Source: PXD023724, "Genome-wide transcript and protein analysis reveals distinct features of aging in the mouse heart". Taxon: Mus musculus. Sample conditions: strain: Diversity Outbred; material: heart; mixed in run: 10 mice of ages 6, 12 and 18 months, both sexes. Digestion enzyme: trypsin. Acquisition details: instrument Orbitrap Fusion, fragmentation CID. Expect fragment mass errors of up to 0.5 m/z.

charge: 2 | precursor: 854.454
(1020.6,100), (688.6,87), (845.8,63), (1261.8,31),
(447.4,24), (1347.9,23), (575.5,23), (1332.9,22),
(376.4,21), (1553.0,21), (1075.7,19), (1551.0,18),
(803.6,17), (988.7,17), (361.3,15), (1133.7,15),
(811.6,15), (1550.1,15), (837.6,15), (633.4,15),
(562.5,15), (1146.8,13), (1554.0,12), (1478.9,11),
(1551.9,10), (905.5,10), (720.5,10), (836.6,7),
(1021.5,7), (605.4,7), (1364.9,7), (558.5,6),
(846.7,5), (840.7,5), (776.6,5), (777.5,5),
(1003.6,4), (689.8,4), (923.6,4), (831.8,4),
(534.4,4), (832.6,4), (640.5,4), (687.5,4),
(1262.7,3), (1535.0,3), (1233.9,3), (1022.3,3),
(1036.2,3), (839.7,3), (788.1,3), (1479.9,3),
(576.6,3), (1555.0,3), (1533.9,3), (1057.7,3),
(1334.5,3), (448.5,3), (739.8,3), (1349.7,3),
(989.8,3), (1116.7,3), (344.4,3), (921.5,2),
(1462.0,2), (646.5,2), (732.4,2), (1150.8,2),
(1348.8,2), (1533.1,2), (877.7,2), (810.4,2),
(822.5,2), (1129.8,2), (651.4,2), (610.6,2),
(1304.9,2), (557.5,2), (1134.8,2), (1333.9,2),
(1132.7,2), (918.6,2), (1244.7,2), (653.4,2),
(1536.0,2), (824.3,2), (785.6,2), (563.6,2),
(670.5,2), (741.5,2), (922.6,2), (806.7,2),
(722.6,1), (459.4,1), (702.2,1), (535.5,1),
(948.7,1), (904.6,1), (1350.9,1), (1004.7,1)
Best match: [+229.1629]-NW[+31.9898]ASGQDLQAK[+229.1629]
Confidence in the match: probable, 90%
Competing matches: none
PTMs: a TMT 6/10/11-plex tag on the N-terminus, dioxidation on W2 and a TMT 6/10/11-plex tag on K11
Calculated monoisotopic mass: 1706.8993 Da
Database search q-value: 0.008
Species: Mus musculus
Measured neutral mass: 1706.893 Da
Interpreted peaks: y1 at 376.4, y2 at 447.4, y3 at 575.5, y4 at 688.6, y5 at 803.6, y7 at 988.7, y8 at 1075.7, y9 at 1146.8, y10 at 1364.9, b1 at 344.4, b2 at 562.5, b3 at 633.4, b4 at 720.5, b5 at 777.5, b6 at 905.5, b7 at 1020.6, b8 at 1133.7, b9 at 1261.8, b10 at 1332.9, y3-NH3 at 558.5, y8-H2O at 1057.7, y10-NH3 at 1347.9, b7-NH3 at 1003.6, b8-NH3 at 1116.7, a2 at 534.4, a3 at 605.4, precursor-H2O²⁺ at 845.8, y2 iso1 at 448.5, b2 iso1 at 563.6, y3 iso1 at 576.6, y4 iso1 at 689.8, y7 iso1 at 989.8, b7-NH3 iso1 at 1004.7, b7 iso1 at 1021.5, b8 iso1 at 1134.8, b9 iso1 at 1262.7, b10 iso1 at 1333.9, y10-NH3 iso1 at 1348.8